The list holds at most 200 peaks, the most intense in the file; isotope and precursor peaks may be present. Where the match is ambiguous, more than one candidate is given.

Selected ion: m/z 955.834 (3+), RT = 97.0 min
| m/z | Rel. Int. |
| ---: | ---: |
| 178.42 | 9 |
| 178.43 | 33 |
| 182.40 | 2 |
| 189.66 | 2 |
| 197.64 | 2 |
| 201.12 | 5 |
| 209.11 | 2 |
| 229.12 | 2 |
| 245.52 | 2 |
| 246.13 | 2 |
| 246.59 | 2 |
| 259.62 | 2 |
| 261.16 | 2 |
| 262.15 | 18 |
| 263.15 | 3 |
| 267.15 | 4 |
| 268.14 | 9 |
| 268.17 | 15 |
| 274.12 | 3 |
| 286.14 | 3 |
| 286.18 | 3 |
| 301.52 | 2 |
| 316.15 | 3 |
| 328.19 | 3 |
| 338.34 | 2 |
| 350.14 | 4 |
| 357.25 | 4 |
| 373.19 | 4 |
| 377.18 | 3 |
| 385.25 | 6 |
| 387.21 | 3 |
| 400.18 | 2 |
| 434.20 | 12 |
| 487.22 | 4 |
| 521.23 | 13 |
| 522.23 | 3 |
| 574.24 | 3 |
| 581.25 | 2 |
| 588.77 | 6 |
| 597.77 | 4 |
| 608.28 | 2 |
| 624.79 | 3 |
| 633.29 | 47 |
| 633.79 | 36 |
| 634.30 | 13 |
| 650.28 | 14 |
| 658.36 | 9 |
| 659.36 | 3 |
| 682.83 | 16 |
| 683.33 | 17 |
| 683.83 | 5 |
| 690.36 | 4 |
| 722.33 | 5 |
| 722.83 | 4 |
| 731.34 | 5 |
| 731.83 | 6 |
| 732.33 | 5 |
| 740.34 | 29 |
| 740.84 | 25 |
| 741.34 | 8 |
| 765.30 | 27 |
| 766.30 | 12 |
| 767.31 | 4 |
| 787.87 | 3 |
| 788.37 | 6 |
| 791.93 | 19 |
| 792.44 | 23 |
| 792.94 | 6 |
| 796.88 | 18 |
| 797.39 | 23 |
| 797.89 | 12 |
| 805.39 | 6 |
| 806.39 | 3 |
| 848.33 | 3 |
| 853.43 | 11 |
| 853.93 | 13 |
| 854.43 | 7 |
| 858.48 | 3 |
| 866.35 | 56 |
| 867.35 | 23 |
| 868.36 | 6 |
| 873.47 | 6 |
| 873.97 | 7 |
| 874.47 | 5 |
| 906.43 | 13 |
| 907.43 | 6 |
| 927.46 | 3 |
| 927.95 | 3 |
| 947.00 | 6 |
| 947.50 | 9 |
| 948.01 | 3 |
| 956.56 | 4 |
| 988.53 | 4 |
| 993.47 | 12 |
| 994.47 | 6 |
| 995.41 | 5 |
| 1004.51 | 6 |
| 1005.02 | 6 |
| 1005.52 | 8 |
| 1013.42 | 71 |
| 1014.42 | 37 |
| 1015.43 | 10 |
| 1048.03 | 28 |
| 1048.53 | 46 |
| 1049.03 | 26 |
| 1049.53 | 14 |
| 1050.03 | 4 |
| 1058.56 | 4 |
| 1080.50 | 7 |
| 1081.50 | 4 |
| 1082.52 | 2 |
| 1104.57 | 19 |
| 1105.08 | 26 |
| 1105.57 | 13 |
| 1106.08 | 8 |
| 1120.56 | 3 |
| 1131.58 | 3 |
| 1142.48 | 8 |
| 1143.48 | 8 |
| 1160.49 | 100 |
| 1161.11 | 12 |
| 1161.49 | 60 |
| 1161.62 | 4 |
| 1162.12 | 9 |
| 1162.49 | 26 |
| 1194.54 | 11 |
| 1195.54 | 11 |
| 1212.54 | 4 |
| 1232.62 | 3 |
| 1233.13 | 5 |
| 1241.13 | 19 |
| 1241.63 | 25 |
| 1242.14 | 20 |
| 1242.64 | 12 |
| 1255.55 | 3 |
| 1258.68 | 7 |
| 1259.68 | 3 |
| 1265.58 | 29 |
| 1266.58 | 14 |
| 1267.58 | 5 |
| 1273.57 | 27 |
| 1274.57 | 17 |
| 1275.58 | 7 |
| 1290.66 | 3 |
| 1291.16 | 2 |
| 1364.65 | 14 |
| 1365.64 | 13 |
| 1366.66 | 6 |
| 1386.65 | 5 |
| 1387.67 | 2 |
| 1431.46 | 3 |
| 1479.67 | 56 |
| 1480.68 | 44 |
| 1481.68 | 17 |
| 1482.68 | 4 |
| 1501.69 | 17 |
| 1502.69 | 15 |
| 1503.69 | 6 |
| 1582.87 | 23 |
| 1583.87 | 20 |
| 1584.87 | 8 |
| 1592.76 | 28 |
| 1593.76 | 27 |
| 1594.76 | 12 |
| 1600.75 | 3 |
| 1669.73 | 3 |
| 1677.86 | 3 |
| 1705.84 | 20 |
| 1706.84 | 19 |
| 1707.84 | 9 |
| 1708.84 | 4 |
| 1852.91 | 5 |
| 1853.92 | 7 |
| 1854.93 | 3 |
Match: ATLVC[Carbamidomethyl]LISDFYPGAVTVAWKADGSPVK
Posterior probability: 0.90
Chemical formula: C132H205N31O38S | Matched intensity: 25% | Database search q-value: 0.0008 | Precursor neutral mass: 2864.480 Da | Order taken from the database: A1-L3, P12-V15, T16-V17, A18-K27
Annotated peaks:
b3-H2O 268.17
b3 286.18
a4 357.25
b4 385.25
b6 658.36
b6 13C 659.36
y16++ 791.93
y16++ 13C 792.44
y16++ 13C2 792.94
b8 858.48
y17++ 873.47
y17++ 13C 873.97
y17++ 13C2 874.47
y18++ 947.00
y18++ 13C 947.50
y18++ 13C2 948.01
y19++ 1004.51
y19++ 13C 1005.02
y19++ 13C2 1005.52
y20++ 1048.03
y20++ 13C 1048.53
y20++ 13C2 1049.03
y20++ 13C3 1049.53
y10 1058.56
y21++ 1104.57
y21++ 13C 1105.08
y21++ 13C2 1105.57
y21++ 13C3 1106.08
y22++ 1161.11
y22++ 13C 1161.62
y22++ 13C2 1162.12
y23-NH3++ 1232.62
y23-NH3++ 13C 1233.13
y23++ 1241.13
y23++ 13C 1241.63
y23++ 13C2 1242.14
y23++ 13C3 1242.64
y12 1258.68
y12 13C 1259.68
y24++ 1290.66
y24++ 13C 1291.16
y16 1582.87
y16 13C 1583.87
y16 13C2 1584.87

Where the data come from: Taxonomy: Homo sapiens. Sample details: material: synovial fluid, immunoprecipitated; clinical group: rheumatoid arthritis. Digestion protease: trypsin. Peptides were fragmented with HCD and the spectra were recorded on Orbitrap Fusion Lumos.